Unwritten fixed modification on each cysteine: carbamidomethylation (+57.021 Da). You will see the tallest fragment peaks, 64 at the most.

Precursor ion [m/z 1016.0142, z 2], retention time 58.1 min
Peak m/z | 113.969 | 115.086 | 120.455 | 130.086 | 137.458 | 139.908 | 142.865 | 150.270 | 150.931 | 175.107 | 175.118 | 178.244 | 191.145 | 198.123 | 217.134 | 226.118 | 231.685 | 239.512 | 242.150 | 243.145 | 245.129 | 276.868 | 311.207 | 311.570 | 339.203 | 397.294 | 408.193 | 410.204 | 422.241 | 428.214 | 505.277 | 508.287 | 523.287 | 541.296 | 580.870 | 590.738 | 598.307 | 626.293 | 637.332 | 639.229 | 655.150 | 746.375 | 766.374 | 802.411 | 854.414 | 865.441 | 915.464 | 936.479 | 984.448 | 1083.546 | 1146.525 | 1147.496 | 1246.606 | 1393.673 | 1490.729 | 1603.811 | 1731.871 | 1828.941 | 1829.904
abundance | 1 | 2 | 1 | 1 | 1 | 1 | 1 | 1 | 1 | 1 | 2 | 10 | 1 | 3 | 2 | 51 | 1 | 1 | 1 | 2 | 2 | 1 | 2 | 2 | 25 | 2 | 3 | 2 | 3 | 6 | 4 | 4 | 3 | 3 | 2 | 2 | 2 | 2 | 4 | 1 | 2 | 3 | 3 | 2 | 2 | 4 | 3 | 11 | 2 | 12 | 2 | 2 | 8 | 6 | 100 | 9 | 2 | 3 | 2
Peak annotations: 175.118 -> y1+ +R | 508.287 -> y4+ +YVA | 637.332 -> y5+ +E | 766.374 -> y6+ +E | 865.441 -> y7+ +V | 936.479 -> y8+ +A | 1083.546 -> y9+ +F | 1246.606 -> y10+ +Y | 1393.673 -> y11+ +F | 1490.729 -> y12+ +P | 1603.811 -> y13+ +L | 802.411 -> y13++ | 1731.871 -> y14+ +Q | 1828.941 -> y15+ +P | 428.214 -> b4+ | 541.296 -> b5+ +L | 410.204 -> b4-H2O+ | 523.287 -> b5-H2O+ | 175.107 -> a2+ | 198.123 -> internal PQ-CO | 217.134 -> internal PF-CO | 226.118 -> internal PQ | 242.150 -> internal QL | 245.129 -> internal PF | 339.203 -> internal PQL | 408.193 -> internal PFY | 626.293 -> internal PFYFA
Likeliest peptide: TTPQLPFYFAVEEYVAR, 0.99
Molecular formula: C97H139N21O27
Calculated monoisotopic mass: 2030.0149 Da
Precursor error: -0.5 ppm
Bond coverage: 13 of 16
Species: Prevotella intermedia
Observed mass: 2030.014 Da

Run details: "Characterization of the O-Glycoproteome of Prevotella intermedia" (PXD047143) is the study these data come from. The sample was obtained from Prevotella intermedia ATCC 25611 = DSM 20706. Sample details: strain: ATCC 25611. For digestion, trypsin was used. Instrument: Orbitrap Fusion Lumos.